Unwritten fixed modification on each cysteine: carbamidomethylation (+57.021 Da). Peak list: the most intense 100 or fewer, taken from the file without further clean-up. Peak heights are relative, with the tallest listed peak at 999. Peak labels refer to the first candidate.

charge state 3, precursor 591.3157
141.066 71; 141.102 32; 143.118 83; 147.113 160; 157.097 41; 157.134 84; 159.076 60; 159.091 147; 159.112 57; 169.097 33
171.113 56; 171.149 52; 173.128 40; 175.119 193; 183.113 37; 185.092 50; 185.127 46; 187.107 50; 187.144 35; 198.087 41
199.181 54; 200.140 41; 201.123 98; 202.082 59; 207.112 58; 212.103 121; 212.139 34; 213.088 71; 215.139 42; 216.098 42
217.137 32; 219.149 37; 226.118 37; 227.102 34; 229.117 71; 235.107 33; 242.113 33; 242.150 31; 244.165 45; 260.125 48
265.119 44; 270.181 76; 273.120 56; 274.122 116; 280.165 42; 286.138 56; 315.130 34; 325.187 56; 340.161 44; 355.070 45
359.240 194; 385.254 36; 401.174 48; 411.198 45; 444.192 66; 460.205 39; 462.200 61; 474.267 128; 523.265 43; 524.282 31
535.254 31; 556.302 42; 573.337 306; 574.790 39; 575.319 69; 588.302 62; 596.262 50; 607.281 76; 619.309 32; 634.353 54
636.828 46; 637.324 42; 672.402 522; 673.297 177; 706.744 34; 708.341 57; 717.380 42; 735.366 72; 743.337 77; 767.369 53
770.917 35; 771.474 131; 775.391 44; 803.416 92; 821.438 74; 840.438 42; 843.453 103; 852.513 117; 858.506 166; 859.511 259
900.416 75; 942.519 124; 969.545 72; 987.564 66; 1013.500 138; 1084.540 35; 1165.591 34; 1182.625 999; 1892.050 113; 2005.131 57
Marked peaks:
  175.119 y1
  274.122 b2
  286.138 int TSP
  325.187 int PNI
  359.240 y3
  444.192 b4-18
  462.200 b4
  474.267 y4
  573.337 y5
  672.402 y6
  673.297 b6
  771.474 y7
  858.506 y8
  969.545 y9-17
Top candidate: LCTSPNIQSVVVDIAR (0.99)
Modified residues: only the fixed ones | Precursor error: -2.6 ppm | Bonds covered: 10 of 15 | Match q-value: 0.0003 | Observed mass: 1770.925 Da | Order taken from the database: L1-C2, T3-S4, P5-N6, I7-Q8, I14-A15

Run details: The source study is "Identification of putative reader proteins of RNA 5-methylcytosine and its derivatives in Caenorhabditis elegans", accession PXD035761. Sample: Caenorhabditis elegans. Proteins were cut into peptides with trypsin. Spectra were acquired on Q Exactive. The software merged each recognised isotope cluster into one peak at charge 1.